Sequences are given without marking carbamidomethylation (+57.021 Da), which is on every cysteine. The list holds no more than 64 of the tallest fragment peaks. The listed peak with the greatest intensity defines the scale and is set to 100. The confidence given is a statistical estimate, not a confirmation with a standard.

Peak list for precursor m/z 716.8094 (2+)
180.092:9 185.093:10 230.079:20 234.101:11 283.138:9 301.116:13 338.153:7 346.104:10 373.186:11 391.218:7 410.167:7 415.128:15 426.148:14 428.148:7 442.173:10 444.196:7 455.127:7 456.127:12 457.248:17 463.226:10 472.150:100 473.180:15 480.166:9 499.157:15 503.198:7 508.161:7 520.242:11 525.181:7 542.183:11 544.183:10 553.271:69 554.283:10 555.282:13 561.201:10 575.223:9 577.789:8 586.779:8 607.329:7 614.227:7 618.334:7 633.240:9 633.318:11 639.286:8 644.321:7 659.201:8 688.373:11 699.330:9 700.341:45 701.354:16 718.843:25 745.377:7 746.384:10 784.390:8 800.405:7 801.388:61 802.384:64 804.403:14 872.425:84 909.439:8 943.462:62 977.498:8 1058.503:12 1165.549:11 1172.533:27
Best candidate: EMNDAATFYTNR
Estimated confidence: very strong, 99%
Other contenders: none in contention
Theoretical neutral mass: 1431.6089 Da | Precursor error: -3.2 ppm | Bond coverage: 6 of 11 | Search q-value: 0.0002
Identified fragments: y4+ (553.271), y5+ (700.341), y6+ (801.388), y7+ (872.425), y8+ (943.462), y10+ (1172.533), b5+ (561.201), y3-NH3+ (373.186), y8-H2O++ (463.226), b4-H2O+ (472.150), b6-H2O+ (614.227), int(ND) (230.079), int(NDA) (301.116)

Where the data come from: Sample: Ovis aries. The protein sample was treated with trypsin for digestion. Measurements were performed with timsTOF Pro as the instrument.